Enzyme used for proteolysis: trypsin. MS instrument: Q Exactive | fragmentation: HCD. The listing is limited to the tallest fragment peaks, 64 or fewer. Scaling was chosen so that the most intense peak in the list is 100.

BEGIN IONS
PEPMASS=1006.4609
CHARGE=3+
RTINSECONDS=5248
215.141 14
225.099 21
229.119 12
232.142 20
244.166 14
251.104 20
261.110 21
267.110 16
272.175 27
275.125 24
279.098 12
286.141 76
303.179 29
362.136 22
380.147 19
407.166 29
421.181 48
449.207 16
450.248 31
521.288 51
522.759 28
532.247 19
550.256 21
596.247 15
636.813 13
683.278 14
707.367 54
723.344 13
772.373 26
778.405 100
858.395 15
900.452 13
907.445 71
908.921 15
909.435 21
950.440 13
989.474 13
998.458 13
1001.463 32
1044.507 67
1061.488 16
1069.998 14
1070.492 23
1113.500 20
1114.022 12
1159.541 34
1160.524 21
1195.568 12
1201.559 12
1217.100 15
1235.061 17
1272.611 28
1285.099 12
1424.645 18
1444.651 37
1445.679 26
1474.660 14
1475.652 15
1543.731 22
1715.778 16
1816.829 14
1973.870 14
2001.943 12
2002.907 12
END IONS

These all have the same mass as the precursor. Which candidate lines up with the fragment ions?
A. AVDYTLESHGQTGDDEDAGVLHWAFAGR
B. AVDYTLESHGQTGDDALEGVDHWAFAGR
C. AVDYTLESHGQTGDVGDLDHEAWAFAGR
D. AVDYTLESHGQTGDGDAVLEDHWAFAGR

The answer is C, AVDYTLESHGQTGDVGDLDHEAWAFAGR. How many b and y ions does each candidate match? 21 for A, 21 for B, 30 for C and 21 for D.

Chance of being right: 99%
Fragment annotation: 232.142 [y2] | 303.179 [y3] | 450.248 [y4] | 521.288 [y5] | 707.367 [y6] | 778.405 [y7] | 907.445 [y8] | 1044.507 [y9] | 522.759 [y9^2] | 1159.541 [y10] | 1272.611 [y11] | 636.813 [y11^2] | 1444.651 [y13] | 1543.731 [y14] | 772.373 [y14^2] | 1715.778 [y16] | 858.395 [y16^2] | 1816.829 [y17] | 908.921 [y17^2] | 2001.943 [y19] | 1001.463 [y19^2] | 1069.998 [y20^2] | 1113.500 [y21^2] | 1285.099 [y24^2] | 286.141 [b3] | 449.207 [b4] | 550.256 [b5] | 1201.559 [b11] | 1474.660 [b14] | 1973.870 [b19] | 1061.488 [y20-17^2] | 532.247 [b5-18] | 998.458 [b9-18] | 215.141 [internal-TL] | 225.099 [internal-SH] | 229.119 [internal-DL] | 251.104 [internal-DY-28] | 267.110 [internal-HE] | 279.098 [internal-DY] | 362.136 [internal-DYT-18] | 380.147 [internal-DYT] | 1070.492 [y20^2 13C] | 1475.652 [b14 13C]